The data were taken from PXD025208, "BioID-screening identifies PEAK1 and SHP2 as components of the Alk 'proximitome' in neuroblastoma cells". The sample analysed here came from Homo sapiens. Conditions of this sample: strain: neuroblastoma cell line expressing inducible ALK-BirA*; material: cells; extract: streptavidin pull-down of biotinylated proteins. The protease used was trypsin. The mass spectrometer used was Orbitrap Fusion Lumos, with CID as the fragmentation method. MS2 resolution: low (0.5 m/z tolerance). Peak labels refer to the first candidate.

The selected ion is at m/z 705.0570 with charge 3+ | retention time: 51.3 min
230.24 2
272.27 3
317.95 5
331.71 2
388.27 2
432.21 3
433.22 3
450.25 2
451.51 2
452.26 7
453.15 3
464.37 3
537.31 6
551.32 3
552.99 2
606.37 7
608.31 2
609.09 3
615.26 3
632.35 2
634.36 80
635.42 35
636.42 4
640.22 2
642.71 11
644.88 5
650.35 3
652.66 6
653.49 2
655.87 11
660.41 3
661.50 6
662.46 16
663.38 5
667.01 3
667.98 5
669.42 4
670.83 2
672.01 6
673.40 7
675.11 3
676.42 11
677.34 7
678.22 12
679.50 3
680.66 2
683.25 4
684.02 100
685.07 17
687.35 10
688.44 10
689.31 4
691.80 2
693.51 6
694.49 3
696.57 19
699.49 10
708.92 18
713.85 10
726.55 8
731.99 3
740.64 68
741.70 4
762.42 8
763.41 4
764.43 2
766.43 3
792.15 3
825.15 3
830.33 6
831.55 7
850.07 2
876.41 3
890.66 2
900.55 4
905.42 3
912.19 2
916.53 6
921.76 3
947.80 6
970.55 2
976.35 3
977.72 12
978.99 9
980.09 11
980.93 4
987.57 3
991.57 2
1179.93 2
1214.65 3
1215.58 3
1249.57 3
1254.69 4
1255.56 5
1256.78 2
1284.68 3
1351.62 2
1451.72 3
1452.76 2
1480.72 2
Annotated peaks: 272.27 [y2+ +PR]; 537.31 [y5+ +PPA]; 634.36 [y6+ +P]; 762.42 [y7+ +Q]; 450.25 [y8++ +H]; 642.71 [y12++]; 678.22 [y13++ +A]; 1451.72 [y14+ +P]; 726.55 [y14++]; 831.55 [y16++ +PL]; 452.26 [b1+ +(tmtpro)-M(ox)]; 662.46 [b3+ +PL]; 830.33 [b5+ +PA]; 1214.65 [b9+]; 1351.62 [b10+ +H]; 676.42 [b10++]; 740.64 [b11++ +Q]; 699.49 [parent-H2O+++]; 453.15 [b1+ M+1]; 635.42 [y6+ M+1]; 663.38 [b3+ M+1]; 763.41 [y7+ M+1]; 1215.58 [b9+ M+1]; 1452.76 [y14+ M+1]
Rank 1: (tmtpro)-M(ox)PLPAPSLSHQPPPAPR (0.99)
Mods: a TMTpro tag on the N-terminus and oxidation on M1 | Molecular formula: C89[13C]7H154N24[15N]2O25S | Calculated mass: 2112.1475 Da | Precursor mass error: +0.8 ppm | From protein: YLP motif-containing protein 1 (YLPM1, P49750) | Protein positions: 1793-1809